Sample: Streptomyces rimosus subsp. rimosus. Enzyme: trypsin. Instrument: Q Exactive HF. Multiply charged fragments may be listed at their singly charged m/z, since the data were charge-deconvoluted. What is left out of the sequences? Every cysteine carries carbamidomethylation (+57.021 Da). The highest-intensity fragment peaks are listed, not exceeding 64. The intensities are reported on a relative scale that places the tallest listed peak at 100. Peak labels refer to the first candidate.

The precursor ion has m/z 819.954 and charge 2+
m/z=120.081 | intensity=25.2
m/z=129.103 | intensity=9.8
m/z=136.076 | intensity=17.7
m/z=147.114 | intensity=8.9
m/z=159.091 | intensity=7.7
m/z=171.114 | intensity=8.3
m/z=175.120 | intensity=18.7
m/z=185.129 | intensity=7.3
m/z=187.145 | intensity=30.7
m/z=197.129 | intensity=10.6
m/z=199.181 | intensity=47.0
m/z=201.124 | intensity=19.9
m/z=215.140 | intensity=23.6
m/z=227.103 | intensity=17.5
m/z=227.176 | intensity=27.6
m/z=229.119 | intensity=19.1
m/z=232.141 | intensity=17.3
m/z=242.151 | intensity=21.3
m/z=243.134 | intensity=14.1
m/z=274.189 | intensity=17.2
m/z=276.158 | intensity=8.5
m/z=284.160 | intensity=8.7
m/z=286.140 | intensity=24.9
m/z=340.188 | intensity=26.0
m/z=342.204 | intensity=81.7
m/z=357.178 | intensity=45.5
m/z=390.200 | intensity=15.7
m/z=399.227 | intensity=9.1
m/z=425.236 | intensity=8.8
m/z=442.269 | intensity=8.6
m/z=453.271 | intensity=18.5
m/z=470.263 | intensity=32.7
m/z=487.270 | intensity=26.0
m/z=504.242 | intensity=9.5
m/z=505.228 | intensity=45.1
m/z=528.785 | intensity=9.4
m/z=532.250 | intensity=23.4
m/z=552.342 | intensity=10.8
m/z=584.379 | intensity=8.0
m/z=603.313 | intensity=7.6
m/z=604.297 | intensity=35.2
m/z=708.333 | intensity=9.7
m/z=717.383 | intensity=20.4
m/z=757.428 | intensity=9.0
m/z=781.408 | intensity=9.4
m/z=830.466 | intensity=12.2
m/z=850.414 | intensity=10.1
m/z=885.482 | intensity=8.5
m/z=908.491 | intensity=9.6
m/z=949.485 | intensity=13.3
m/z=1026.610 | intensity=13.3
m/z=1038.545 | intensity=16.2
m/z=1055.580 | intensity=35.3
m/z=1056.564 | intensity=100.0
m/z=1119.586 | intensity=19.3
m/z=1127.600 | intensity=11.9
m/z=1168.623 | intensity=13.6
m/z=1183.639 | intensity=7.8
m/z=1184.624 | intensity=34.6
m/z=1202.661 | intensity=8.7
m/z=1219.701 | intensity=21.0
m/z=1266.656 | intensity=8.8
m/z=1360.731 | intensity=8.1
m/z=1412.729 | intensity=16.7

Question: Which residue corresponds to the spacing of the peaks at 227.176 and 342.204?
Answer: The residue mass of aspartate (D) is 115.027, which matches the gap of 115.028.

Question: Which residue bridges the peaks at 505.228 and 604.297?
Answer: Delta = 99.069; match: valine (V) (residue mass 99.068).

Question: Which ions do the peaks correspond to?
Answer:
129.103  y1-H2O+
147.114  y1+
199.181  a2+
227.176  b2+
242.151  int. LGA
276.158  y2+
286.140  int. DLG
340.188  int. PEI
342.204  b3+
357.178  int. DLGA
390.200  y3+
399.227  int. LDLG
453.271  int. PEII
505.228  y4+
528.785  y9++
552.342  int. PEIIV
604.297  y5+
717.383  y6+
830.466  y7+
1038.545  y9-H2O+
1056.564  y9+
1127.600  y10+
1184.624  y11+
1412.729  y13+

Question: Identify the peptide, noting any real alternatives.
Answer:
* LLDLGAPEIIVN[+0.9840]NEK | 0.95

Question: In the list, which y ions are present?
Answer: y1, y2, y3, y4, y5, y6, y7, y9, y10, y11 and y13.

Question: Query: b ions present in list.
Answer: b2 and b3.

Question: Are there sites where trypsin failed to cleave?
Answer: No missed sites.

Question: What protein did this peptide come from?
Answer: DNA-directed RNA polymerase subunit beta' (rpoC, A0ABY3Z3N9), residues 357 to 371.